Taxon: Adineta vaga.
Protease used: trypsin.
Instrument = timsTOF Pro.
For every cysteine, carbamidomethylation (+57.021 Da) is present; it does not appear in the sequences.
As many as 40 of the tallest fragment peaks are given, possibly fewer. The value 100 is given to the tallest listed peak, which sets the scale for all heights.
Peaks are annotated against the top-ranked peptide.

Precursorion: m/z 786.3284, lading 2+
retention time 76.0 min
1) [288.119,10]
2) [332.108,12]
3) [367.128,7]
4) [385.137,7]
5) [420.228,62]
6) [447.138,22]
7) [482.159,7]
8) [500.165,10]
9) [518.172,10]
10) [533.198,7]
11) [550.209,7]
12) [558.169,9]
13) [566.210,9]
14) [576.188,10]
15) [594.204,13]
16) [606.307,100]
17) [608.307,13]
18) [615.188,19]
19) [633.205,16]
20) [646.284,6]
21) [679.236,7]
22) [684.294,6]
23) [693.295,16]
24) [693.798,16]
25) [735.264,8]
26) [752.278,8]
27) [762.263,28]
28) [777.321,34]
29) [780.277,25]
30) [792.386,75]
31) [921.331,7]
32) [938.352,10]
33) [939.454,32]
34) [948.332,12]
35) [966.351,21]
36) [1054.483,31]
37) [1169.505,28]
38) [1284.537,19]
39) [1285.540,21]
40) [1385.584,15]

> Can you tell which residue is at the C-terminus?
Residue: lysine (K).

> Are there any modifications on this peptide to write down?
None.

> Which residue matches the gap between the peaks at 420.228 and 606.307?
A gap of 186.079 fits tryptophan (W), residue mass 186.079.

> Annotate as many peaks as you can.
606.307 -> y4; 792.386 -> y5; 420.228 -> y3; 777.321 -> prec-H2O(2+); 939.454 -> y6; 1054.483 -> y7; 762.263 -> b7-H2O; 1169.505 -> y8; 447.138 -> internal TDDD; 1285.540 -> y9 M+1; 966.351 -> b8; 615.188 -> b6-H2O; 1284.537 -> y9; 693.798 -> y10(2+) M+1; 633.205 -> b6; 693.295 -> y10(2+); 1385.584 -> y10; 948.332 -> b8-H2O; 332.108 -> internal TDD; 500.165 -> b5-H2O; 938.352 -> a8; 288.119 -> b3; 518.172 -> b5; 385.137 -> b4-H2O; 533.198 -> internal WWC; 684.294 -> y10-H2O(2+); 646.284 -> internal WWCI

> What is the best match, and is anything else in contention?
GETDDDFWWCIK
Certainty: 0.99

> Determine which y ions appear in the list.
y3, y4, y5, y6, y7, y8, y9 and y10.

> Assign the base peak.
The m/z 606.307 peak is y4, meaning the last 4 residues (WCIK), charge 1+.

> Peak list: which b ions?
b3, b5, b6 and b8.

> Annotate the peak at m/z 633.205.
m/z 633.205 is due to b6, that is, the first 6 residues (GETDDD), charge 1+.